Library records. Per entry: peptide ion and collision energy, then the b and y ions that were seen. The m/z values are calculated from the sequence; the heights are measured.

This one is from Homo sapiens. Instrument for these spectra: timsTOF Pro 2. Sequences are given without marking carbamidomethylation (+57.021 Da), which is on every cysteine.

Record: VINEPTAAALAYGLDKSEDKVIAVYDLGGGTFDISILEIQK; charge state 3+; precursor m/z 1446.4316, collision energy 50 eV
630.382 44 y5
725.383 78 b7
922.475 42 b18++
1051.578 22 b11
1235.165 44 b24++
1374.211 58 b26++
1419.760 24 y26++
1430.753 22 b27++
1477.790 100 y14
1590.874 74 y15

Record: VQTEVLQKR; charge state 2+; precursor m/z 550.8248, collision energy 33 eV
228.134 35 b2
303.214 18 y2
329.182 23 b3
431.272 70 y3
458.225 16 b4
544.357 89 y4
643.425 39 y5
670.377 7 b6
772.468 54 y6
798.436 29 b7
873.515 100 y7
1001.574 6 y8

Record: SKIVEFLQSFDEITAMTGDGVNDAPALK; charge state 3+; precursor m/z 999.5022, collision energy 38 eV
499.324 43 y5
614.351 94 y6
712.359 47 b12++
728.394 26 y7
884.484 23 y9
970.987 57 b17++
999.511 23 y10
1056.532 79 y11
1157.580 83 y12
1285.110 100 y24++
1425.697 26 b27++
1536.794 68 b13

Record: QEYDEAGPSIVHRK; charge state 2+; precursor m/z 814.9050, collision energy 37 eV
440.273 100 y3
539.341 63 y4
652.425 51 y5
665.241 23 b5
739.457 72 y6
836.510 100 y7
893.532 56 y8
1482.697 23 b13

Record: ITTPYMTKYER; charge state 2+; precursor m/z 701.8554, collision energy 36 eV
467.225 42 y3
595.320 50 y4
696.367 84 y5
827.408 100 y6
990.471 44 y7
1087.524 92 y8
1188.572 22 y9
1228.592 20 b10

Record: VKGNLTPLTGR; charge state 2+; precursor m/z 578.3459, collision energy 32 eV
399.235 20 b4
446.272 23 y4
512.319 30 b5
543.325 100 y5
613.367 8 b6
644.373 58 y6
757.457 36 y7
871.500 8 y8
928.521 88 y9

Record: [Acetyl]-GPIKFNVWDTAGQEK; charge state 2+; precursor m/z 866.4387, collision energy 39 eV
404.214 67 y3
461.235 22 y4
532.273 18 y5
633.320 95 y6
748.347 73 y7
934.427 98 y8
1147.538 62 y10
1271.642 100 b11
1294.606 73 y11
1422.701 18 y12

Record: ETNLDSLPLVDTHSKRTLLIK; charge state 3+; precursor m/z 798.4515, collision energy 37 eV
345.140 48 b3
458.225 52 b4
573.251 15 b5
598.877 27 y10++
656.391 42 y11++
660.284 28 b6
705.925 37 y12++
762.467 23 y13++
773.368 38 b7
810.993 100 y14++
867.535 35 y15++
903.971 47 b16++
911.051 77 y16++
958.641 23 y8
968.565 76 y17++
1025.107 41 y18++
1082.128 32 y19++
1124.121 38 b20++
1132.652 28 y20++
1196.747 24 y10
1311.774 38 y11
1620.979 12 y14

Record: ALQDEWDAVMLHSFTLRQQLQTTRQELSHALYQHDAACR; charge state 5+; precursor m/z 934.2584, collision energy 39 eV
313.187 40 b3
428.214 47 b4
429.188 45 y7++
557.257 31 b5
705.330 35 b12++
729.310 9 y6
743.336 21 b6
771.368 19 y13++
1020.432 17 y8
1028.468 23 b9
1028.493 100 y17++
1079.016 39 y18++
1135.555 9 b19++
1204.553 56 y10

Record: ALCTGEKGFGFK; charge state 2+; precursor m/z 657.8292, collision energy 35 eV
294.181 52 y2
345.159 10 b3
351.203 13 y3
498.271 24 y4
555.293 52 y5
683.388 100 y6
812.430 27 y7
869.452 67 y8
970.499 22 y9
1021.477 21 b10
1130.530 31 y10
1168.546 21 b11

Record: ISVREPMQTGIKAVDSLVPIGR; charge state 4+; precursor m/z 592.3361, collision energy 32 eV
345.224 78 y3
442.277 100 y4
456.293 27 b4
541.346 90 y5
585.336 35 b5
654.430 10 y6
682.388 21 b6
706.390 51 b13++
813.429 10 b7
856.489 13 y8
941.487 30 b8
955.557 22 y9
1026.594 21 y10
1042.535 10 b9
1099.556 10 b10
1154.689 10 y11
1212.641 10 b11

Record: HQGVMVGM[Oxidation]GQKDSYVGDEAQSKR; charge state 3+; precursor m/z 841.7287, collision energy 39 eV
266.125 72 b2
355.176 57 b7++
359.696 58 y6++
390.246 12 y3
417.209 42 y7++
422.215 30 b4
518.305 10 y4
589.342 23 y5
620.302 36 y11++
642.795 10 b12++
652.324 12 b6
677.815 58 y12++
686.311 22 b13++
718.384 23 y6
741.863 24 y13++
767.842 60 b14++
833.411 36 y7
856.380 28 b8
890.433 35 y8
903.401 31 b17++
936.431 61 y17++
985.965 47 y18++
989.501 36 y9
1041.460 10 b10
1067.470 54 b20++
1129.531 100 y21++
1152.564 23 y10
1193.560 28 y22++
1239.596 22 y11
1354.623 26 y12

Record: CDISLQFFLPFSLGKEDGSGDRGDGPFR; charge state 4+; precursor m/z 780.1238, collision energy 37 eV
276.065 39 b2
389.149 100 b3
476.181 41 b4
476.262 64 y4
775.353 68 y15++
864.392 95 b7
997.472 39 y19++
999.487 20 b17++
1054.014 77 y20++
1201.082 39 y22++

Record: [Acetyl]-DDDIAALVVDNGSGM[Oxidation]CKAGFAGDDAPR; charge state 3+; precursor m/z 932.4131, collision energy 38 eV
272.172 5 y2
273.072 22 b2
343.209 32 y3
388.099 72 b3
424.698 26 y8++
458.236 17 y4
501.183 78 b4
552.775 18 y11++
572.220 100 b5
573.263 31 y5
630.284 17 y6
632.791 20 y12++
643.257 95 b6
701.321 14 y7
706.308 25 y13++
734.819 5 y14++
756.341 49 b7
806.846 10 y16++
848.390 19 y8
855.409 20 b8
863.867 19 y17++
905.411 6 y9
910.396 22 b17++
921.381 16 y18++
954.478 17 b9
970.915 27 y19++
976.448 20 y10
1020.449 25 y20++
1069.505 12 b10
1076.991 43 y21++
1112.510 27 y22++
1148.028 27 y23++
1183.548 12 b11
1204.570 5 y24++
1240.569 10 b12
1264.574 11 y12